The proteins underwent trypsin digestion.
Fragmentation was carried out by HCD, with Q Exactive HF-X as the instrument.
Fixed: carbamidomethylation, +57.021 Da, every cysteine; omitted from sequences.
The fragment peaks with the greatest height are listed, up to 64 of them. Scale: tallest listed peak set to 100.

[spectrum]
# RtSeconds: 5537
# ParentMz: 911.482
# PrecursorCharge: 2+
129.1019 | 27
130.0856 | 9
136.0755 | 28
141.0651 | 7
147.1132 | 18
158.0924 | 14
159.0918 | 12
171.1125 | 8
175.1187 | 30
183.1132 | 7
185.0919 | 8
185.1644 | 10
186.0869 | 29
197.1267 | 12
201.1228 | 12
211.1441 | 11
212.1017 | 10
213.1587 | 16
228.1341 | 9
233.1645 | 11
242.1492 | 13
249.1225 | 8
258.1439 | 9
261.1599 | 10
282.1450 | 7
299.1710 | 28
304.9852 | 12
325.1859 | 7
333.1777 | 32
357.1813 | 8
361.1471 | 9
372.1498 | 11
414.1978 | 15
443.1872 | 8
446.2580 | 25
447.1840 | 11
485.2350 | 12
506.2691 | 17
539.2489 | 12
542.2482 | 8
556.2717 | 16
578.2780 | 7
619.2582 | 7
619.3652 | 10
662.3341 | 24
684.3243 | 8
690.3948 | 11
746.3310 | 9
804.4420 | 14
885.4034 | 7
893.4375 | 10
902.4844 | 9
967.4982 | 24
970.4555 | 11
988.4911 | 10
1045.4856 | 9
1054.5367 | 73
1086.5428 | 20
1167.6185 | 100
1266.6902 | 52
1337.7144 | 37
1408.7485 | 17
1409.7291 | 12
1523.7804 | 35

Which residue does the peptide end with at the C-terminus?
Arginine, symbol R.

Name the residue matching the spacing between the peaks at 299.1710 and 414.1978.
Gap 115.0268: aspartate (D), residue mass 115.0269.

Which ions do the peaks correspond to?
* 136.0755 = immonium Y
* 158.0924 = a2
* 171.1125 = internal AV
* 175.1187 = y1
* 183.1132 = internal LS-H2O
* 185.1644 = internal VL-CO
* 186.0869 = b2
* 201.1228 = internal LS
* 213.1587 = internal VL
* 242.1492 = internal AAV
* 282.1450 = b3-NH3
* 299.1710 = b3
* 414.1978 = b4
* 485.2350 = b5
* 506.2691 = y4
* 539.2489 = b6-NH3
* 556.2717 = b6
* 619.3652 = y5
* 690.3948 = y6
* 804.4420 = y7
* 902.4844 = p-H2O++
* 967.4982 = y8
* 1054.5367 = y9
* 1167.6185 = y10
* 1266.6902 = y11
* 1337.7144 = y12
* 1408.7485 = y13
* 1523.7804 = y14

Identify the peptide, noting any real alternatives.
NALDAAVLSYNAISMLR
Confidence: very strong

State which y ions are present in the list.
y1, y4, y5, y6, y7, y8, y9, y10, y11, y12, y13 and y14.

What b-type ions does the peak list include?
b2, b3, b4, b5 and b6.

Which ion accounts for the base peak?
m/z 1167.6185 represents y10, namely the last 10 residues (LSYNAISMLR), charge 1+.